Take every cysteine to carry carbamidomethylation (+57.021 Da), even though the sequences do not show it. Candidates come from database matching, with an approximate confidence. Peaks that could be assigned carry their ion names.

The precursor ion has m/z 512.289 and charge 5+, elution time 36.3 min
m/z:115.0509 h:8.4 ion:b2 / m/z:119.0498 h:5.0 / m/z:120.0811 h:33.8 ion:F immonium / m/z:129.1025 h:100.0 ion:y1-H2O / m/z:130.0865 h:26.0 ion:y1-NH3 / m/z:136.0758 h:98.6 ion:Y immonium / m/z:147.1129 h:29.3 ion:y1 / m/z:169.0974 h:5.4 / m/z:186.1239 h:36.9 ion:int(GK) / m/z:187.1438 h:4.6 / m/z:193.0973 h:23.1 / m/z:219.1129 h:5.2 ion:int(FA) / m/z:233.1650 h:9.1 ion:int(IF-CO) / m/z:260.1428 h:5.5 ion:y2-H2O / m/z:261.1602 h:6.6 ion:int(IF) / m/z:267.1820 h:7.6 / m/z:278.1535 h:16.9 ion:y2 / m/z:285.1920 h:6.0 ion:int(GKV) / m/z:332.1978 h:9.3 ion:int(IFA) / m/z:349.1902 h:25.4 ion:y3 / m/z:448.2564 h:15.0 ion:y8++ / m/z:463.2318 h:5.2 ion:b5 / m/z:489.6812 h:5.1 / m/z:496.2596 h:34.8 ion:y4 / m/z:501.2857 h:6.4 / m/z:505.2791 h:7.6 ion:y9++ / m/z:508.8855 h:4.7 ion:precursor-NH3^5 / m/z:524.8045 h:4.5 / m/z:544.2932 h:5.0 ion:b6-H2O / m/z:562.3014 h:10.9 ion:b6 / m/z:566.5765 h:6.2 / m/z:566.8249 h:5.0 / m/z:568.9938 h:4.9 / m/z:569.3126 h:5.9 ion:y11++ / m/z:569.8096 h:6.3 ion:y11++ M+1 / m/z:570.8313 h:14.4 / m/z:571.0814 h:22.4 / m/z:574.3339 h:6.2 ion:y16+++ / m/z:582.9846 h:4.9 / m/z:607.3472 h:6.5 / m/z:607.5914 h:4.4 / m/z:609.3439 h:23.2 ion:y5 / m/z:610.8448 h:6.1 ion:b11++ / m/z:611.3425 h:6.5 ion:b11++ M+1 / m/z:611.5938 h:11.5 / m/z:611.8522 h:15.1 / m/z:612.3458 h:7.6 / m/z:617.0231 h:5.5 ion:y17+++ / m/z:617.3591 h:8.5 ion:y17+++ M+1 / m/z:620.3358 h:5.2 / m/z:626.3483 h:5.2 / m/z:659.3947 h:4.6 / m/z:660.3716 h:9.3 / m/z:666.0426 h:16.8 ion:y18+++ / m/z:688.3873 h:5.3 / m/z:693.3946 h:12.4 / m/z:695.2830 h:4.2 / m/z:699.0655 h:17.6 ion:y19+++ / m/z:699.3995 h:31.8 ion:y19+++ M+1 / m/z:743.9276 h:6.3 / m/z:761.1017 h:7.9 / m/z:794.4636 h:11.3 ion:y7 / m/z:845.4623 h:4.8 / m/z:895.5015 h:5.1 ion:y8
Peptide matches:
- GGYGKVFQVRKVTGANTGKIFAMK	0.99
PTMs: none
Molecular formula: C116H189N33O30S
Monoisotopic mass: 2556.3999 Da
Intensity explained: 74%
Bonds covered: 15 of 23
Protein match: Ribosomal protein S6 kinase beta-1 (RPS6KB1, P23443)
Location: 100-123
Species: Homo sapiens
Order not fixed by the main ion series: Y3-K5, V9-K11, V12-T13, G14-A15, G18-K19

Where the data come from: The analysed material came from Homo sapiens. Proteins were proteolysed with trypsin. Ions fragmented via HCD.